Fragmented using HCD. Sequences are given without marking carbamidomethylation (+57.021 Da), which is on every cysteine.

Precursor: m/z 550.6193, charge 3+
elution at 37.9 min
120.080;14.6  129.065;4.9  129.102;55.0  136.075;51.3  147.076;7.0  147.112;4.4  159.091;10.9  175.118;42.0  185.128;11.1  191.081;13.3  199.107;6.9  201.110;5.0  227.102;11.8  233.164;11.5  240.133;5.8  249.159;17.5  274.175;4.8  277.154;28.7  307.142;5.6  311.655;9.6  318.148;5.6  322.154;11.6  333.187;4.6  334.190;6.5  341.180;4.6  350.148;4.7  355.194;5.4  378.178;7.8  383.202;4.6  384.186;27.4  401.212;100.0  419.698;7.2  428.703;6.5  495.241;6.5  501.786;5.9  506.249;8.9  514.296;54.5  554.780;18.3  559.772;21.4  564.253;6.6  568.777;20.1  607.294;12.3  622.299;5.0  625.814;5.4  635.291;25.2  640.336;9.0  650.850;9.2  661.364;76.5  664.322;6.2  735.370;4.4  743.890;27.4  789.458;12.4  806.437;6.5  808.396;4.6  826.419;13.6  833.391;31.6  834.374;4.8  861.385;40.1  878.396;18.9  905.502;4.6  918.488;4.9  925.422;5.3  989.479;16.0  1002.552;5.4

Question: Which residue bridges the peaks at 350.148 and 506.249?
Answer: Gap 156.101: arginine (R), residue mass 156.101.

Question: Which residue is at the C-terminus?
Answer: The residue is arginine (R).

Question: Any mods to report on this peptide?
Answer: No modification to report.

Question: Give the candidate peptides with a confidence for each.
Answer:
  YWREPEKFLPER, probability 0.99

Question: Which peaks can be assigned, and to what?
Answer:
120.08: imm(F)
136.08: imm(Y)
159.09: imm(W)
175.12: y1
199.11: int. EP-CO
201.11: y3++
227.10: int. EP
318.15: b4++
322.15: a2
350.15: b2
355.19: int. PEK
383.20: y3-H2O
384.19: y3-NH3
401.21: y3
495.24: b7++
506.25: b3
514.30: y4
559.77: b8-H2O++
568.78: b8++
607.29: a4
635.29: b4
650.85: y10++
661.36: y5
735.37: y11-NH3++
743.89: y11++
789.46: y6
833.39: a6
861.39: b6
989.48: b7

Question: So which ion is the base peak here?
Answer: The peak at m/z 401.212 comes from y3, that is, the last 3 residues (PER), charge 1+.

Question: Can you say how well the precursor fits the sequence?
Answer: Referenced to the computed m/z of 550.6193, the error is -0.1 ppm.

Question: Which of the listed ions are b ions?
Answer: b2, b3, b4, b6, b7 and b8.